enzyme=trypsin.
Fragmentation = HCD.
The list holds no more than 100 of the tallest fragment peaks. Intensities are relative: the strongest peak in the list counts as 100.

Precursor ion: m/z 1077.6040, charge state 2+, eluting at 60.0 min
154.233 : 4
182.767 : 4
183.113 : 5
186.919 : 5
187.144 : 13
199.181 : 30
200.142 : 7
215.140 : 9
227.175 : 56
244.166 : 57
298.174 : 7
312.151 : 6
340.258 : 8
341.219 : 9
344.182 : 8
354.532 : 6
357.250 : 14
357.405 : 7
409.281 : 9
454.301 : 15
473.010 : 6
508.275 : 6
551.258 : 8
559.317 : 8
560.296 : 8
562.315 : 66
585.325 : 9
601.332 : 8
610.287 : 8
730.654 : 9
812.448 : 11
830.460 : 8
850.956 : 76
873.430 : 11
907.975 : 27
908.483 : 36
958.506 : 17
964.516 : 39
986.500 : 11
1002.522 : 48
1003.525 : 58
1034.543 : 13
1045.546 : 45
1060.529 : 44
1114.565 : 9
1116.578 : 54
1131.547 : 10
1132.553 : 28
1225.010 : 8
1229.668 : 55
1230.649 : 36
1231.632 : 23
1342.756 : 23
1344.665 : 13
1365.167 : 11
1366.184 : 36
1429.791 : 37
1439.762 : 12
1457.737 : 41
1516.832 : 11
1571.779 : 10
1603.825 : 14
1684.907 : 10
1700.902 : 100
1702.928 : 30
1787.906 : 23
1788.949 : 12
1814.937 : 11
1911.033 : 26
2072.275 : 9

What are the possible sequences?
IIINPSSSLLASQDETKLPK - confident

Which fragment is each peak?
244.166 (y2), 357.250 (y3), 830.460 (y7), 958.506 (y8), 1045.546 (y9), 1116.578 (y10), 1229.668 (y11), 1342.756 (y12), 1429.791 (y13), 1516.832 (y14), 1603.825 (y15), 1700.902 (y16), 850.956 (y16^2), 1814.937 (y17), 907.975 (y17^2), 964.516 (y18^2), 227.175 (b2), 340.258 (b3), 454.301 (b4), 812.448 (b8), 1439.762 (b14), 1911.033 (b18), 199.181 (a2), 341.219 (int(IIN)), 585.325 (int(PSSSLL)), 908.483 (y17^2 isotope)

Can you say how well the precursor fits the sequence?
A theoretical m/z of 1077.6045 puts the error at -0.4 ppm.